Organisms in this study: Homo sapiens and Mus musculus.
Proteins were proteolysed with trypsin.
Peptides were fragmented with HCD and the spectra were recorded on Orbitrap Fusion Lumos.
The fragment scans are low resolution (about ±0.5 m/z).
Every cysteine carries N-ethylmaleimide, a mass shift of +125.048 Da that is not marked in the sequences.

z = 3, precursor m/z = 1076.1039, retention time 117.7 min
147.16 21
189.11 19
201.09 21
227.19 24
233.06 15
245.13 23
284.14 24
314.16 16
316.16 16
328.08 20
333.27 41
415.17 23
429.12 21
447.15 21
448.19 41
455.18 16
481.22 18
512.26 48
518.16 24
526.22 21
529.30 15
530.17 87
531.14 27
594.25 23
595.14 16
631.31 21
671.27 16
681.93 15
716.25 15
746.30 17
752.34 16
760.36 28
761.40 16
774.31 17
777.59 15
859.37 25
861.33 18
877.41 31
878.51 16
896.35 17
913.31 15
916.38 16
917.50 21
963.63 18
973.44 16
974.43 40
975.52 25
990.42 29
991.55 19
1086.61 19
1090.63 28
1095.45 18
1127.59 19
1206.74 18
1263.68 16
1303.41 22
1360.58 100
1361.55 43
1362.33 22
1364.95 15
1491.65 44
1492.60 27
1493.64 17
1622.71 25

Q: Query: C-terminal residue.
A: Lysine [K].

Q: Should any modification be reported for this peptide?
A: No modification to report.

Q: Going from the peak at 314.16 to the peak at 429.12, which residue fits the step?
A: Delta = 114.96; match: aspartate (D) (residue mass 115.03).

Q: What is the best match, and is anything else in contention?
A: SEPDDSDPFSFDGPEIMGCTGCQIDWK, probability 99%

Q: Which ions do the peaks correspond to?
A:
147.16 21 y1
189.11 19 a2
201.09 21 none
227.19 24 none
233.06 15 none
245.13 23 none
284.14 24 none
314.16 16 b3
316.16 16 y2-NH3 or b6 2+
328.08 20 none
333.27 41 y2
415.17 23 none
429.12 21 b4
447.15 21 none
448.19 41 y3
455.18 16 none
481.22 18 none
512.26 48 none
518.16 24 none
526.22 21 b5-H2O
529.30 15 none
530.17 87 none
531.14 27 none
594.25 23 none
595.14 16 none
631.31 21 b6
671.27 16 none
681.93 15 none
716.25 15 none
746.30 17 b7
752.34 16 none
760.36 28 none
761.40 16 none
774.31 17 none
777.59 15 none
859.37 25 none
861.33 18 none
877.41 31 none
878.51 16 none
896.35 17 none
913.31 15 none
916.38 16 y14 2+
917.50 21 y6
963.63 18 none
973.44 16 none
974.43 40 y7
975.52 25 y7 isotope
990.42 29 b9
991.55 19 b9 isotope
1086.61 19 none
1090.63 28 none
1095.45 18 none
1127.59 19 none
1206.74 18 none
1263.68 16 none
1303.41 22 none
1360.58 100 y10
1361.55 43 y10 isotope
1362.33 22 none
1364.95 15 none
1491.65 44 y11
1492.60 27 y11 isotope
1493.64 17 none
1622.71 25 b15

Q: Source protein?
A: Nucleosome assembly protein 1-like 1 (NAP1L1, P55209, Homo sapiens), residues 237 to 263; the same sequence is also encoded elsewhere (other genes: 1).

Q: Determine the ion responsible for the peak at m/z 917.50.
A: The ion y6 gives the peak at m/z 917.50; it corresponds to the last 6 residues (CQIDWK), charge 1+.